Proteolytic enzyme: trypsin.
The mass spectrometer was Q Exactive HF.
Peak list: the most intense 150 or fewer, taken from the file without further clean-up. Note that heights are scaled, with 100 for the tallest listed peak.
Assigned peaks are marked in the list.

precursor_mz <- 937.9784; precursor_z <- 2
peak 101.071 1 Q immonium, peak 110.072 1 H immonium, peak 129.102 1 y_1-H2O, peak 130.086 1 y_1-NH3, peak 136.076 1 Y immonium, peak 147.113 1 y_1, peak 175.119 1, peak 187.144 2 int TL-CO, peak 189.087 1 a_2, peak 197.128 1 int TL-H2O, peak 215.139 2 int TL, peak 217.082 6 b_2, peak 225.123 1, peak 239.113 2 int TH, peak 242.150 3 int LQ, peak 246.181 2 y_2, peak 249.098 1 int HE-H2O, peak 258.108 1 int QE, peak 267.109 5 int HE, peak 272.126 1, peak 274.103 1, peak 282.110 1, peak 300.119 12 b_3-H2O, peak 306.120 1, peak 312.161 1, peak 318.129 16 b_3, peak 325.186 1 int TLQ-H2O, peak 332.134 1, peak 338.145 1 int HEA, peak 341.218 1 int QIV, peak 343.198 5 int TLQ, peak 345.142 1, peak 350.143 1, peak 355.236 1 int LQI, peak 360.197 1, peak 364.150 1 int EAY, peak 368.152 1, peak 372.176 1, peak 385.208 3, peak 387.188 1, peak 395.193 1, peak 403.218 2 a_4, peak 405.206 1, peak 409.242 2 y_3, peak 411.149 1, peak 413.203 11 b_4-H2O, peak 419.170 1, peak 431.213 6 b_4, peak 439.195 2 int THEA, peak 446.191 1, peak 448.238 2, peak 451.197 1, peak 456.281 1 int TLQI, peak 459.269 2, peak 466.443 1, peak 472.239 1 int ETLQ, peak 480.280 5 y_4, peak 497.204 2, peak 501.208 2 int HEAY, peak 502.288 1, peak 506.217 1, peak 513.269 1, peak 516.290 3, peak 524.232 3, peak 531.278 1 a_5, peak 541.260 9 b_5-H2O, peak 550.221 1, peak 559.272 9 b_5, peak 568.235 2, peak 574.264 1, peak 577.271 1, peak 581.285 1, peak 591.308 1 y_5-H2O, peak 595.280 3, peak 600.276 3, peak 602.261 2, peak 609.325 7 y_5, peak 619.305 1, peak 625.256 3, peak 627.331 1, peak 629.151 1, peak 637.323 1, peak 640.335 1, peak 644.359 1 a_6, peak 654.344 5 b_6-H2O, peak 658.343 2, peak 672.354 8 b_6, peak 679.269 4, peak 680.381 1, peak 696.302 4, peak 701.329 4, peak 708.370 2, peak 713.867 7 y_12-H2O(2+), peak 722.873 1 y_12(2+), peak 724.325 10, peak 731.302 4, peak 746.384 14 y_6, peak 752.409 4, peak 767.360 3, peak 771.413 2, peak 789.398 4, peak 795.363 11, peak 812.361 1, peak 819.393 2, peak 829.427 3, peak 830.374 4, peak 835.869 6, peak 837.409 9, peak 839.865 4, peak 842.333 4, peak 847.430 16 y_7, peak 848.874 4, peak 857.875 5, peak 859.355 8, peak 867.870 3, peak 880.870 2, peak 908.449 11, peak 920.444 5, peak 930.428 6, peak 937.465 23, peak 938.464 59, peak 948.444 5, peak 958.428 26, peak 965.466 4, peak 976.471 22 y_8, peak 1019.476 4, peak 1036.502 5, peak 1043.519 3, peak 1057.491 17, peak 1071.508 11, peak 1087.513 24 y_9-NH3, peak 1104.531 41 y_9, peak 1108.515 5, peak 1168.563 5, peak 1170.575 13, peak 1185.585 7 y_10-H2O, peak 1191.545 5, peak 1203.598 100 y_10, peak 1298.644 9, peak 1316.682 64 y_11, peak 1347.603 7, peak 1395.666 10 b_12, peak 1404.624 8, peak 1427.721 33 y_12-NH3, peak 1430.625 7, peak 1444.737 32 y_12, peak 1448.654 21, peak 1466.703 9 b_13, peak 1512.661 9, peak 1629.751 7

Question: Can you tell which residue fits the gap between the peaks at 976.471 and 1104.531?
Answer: Observed 128.060, residue mass 128.059, matched to glutamine (Q).

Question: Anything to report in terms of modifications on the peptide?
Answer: None.

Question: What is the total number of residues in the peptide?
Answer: A total of 16 residues.

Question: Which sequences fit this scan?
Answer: SETLQIVQETHEAYVK
Confidence: 99%

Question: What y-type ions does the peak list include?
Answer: y1, y2, y3, y4, y5, y6, y7, y8, y9, y10, y11 and y12.

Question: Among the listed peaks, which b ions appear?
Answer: b2, b3, b4, b5, b6, b12 and b13.

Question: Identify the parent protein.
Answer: inorganic diphosphatase (PPAR00522_LOCUS8667, A0A7S0YIG5, Polytomella parva), residues 251 to 266.

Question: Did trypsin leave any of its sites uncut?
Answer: No missed sites.